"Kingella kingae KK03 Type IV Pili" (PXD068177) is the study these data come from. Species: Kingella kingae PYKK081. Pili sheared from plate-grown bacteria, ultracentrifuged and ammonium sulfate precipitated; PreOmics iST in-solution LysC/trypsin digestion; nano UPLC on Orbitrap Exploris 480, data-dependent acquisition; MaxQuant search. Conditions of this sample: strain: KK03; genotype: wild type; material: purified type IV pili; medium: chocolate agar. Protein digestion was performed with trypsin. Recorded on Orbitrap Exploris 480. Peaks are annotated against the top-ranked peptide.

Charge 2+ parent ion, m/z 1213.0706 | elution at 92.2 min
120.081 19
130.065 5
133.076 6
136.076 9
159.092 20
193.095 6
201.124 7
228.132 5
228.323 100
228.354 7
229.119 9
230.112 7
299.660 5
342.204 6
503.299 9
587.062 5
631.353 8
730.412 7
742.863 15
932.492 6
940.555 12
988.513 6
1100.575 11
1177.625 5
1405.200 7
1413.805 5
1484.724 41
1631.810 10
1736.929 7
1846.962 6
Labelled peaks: imm(F) 120.081, imm(Y) 136.076, a2 201.124, b2 229.119, b3 342.204, y5 503.299, y6 631.353, y7 730.412, y14(2+) 742.863, y9 940.555, y10 1100.575, y14 1484.724, y15 1631.810
Putative peptide: DLLSSYDFPGDDC[+57.0215]PIVQGSALR, probability 0.90
Modifications: carbamidomethylation on C13
Chemical formula: C105H161N27O37S
Theoretical neutral mass: 2424.1267 Da
Share of listed intensity explained: 44%
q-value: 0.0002
Source protein: Elongation factor Tu (tufA_1, A0AAX2J199)
Residues: 156-177
Species: Kingella kingae
Order not shown by the fragments: D1-L2, S4-D7, P9-D12, P14-I15, G18-R22